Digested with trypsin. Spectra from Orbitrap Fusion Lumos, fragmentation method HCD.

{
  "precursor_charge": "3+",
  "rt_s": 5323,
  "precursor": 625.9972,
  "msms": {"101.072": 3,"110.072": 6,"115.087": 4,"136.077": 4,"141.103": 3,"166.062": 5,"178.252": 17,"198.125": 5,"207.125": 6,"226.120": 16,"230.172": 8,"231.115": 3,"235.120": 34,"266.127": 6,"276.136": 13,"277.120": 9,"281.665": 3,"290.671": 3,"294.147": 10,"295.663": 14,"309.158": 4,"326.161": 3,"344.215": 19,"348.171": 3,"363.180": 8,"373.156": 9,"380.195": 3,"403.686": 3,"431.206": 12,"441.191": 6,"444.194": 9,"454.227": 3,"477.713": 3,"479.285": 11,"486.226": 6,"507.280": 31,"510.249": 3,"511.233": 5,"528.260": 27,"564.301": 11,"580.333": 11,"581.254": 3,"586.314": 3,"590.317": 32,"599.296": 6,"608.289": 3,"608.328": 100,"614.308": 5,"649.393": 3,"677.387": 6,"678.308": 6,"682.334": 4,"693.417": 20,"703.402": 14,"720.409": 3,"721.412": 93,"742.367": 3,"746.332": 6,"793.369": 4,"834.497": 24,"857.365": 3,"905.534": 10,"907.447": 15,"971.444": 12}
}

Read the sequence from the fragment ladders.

The neutral mass is 1874.970 Da for the 3+ precursor at m/z 625.9972.

In the y series, reading runs from the C-terminus and begins at water plus a proton (19.018):
y2 294.147: +275.129 = a gap that fits F + Q (order open)
y3 431.206: +137.059 = H
y4 528.260: +97.054 = P
y5 599.296: +71.036 = A
y6 746.332: +147.036 = M(+15.99)
y8 971.444: +225.112 = a gap that fits P + Q (order open)
Between the last y ion and the whole peptide (MH+): 904.53 = residues left unassigned

b fragments, read from the N-terminus, starting with one proton (1.007):
b1 344.215: +343.208 = N with the terminal +229.16
b2 507.280: +163.065 = Y
b3 608.328: +101.048 = T
b4 721.412: +113.084 = L/I
b5 834.497: +113.085 = L/I
b6 905.534: +71.037 = A

Putting the steps together: [+229.1629]-NYTLLA[225.112 Da]M[+15.9949]APH[275.129 Da]. This is not a full sequence. L is written for L/I.

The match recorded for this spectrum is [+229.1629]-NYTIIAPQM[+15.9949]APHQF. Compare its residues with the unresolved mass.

- PQ: calculated 225.111, observed 225.112
- QF: calculated 275.127, observed 275.129
Whole peptide: calculated 1874.955 Da, measured 1874.970.

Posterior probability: 0.99
Assignments: 101.07 (Imm-Q); 110.07 (Imm-H); 136.08 (Imm-Y); 198.13 (internal-PQ-CO); 207.13 (internal-PH-CO); 226.12 (internal-PQ); 230.17 (cleaved tag); 235.12 (internal-PH); 266.13 (internal-HQ); 276.14 (y2-H2O); 277.12 (y2-NH3); 294.15 (y2); 344.22 (b1); 363.18 (internal-PHQ); 373.16 (internal-PQM[+15.9949]); 431.21 (y3); 444.19 (internal-APQM[+15.9949]); 454.23 (y8-CH4SO++); 477.71 (y8-NH3++); 479.29 (a2); 486.23 (y8++); 507.28 (b2); 510.25 (y4-H2O); 511.23 (y4-NH3); 528.26 (y4); 580.33 (a3); 590.32 (b3-H2O); 599.30 (y5); 608.33 (b3); 678.31 (internal-PQM[+15.9949]APH); 682.33 (y6-CH4SO); 693.42 (a4); 703.40 (b4-H2O); 721.41 (b4); 746.33 (y6); 834.50 (b5); 857.37 (y7-NH3); 905.53 (b6); 907.45 (y8-CH4SO); 971.44 (y8)